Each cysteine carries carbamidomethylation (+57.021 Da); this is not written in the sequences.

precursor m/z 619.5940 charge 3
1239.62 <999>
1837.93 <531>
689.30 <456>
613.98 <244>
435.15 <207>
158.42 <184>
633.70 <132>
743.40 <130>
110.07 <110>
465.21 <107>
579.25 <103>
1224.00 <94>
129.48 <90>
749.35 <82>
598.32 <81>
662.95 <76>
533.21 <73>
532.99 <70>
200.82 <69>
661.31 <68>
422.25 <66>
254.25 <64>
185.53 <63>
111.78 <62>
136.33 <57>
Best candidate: SCREGVCGSDGLNM(+15.99)NGK, 0.90
Modified residues: oxidation on M14
Formula: C69H117N25O29S3
Monoisotopic mass: 1855.7611 Da
Matched intensity: 21%
Bonds covered: 5 of 16
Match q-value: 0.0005
From protein: Succinate dehydrogenase iron-sulfur subunit (sdhB, P07014)
Protein's organism: Escherichia coli
Measured neutral mass: 1855.760 Da
Order taken from the database: S1-E4, G5-V6, C7-D10, G11-L12, M14-K17
Labelled peaks:
mz,ion
465.21,y4
533.21,b4
579.25,y5
661.31,a6
689.30,b6
749.35,y7

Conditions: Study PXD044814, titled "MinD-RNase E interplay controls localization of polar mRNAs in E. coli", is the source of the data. Organism(s): Escherichia coli. Experimental condition: strain: chi1488 (minicell-producing); material: minicells (cell poles); extract: anti-GFP pull-down of MS2-GFP-bound RNA, on-bead tryptic digest. Proteolysis was carried out with trypsin. Data were collected on Q Exactive Plus. Processing: isotope clusters collapsed and converted to charge 1; other peaks left as measured.